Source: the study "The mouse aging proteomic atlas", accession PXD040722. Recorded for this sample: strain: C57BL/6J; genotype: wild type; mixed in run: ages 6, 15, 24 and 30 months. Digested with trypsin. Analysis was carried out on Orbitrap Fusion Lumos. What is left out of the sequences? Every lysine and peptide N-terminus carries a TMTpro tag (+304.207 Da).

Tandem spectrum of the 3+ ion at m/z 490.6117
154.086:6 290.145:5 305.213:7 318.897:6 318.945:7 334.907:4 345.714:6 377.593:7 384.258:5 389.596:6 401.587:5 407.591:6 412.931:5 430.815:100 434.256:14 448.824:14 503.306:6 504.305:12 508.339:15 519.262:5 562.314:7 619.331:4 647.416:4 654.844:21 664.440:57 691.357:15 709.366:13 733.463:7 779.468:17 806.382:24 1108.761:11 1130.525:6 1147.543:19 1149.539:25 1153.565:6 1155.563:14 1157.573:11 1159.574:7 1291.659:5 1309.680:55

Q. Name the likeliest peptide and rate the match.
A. EQEDRGK
Conf.: almost certain, 99%
Alternatives: nothing close

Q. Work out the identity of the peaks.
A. 508.339 is y2, 664.440 is y3, 779.468 is y4, 434.256 is b1, 562.314 is b2, 691.357 is b3, 806.382 is b4, 647.416 is y3-17, 305.213 is cleaved tag

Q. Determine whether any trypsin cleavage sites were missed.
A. 1, after R5.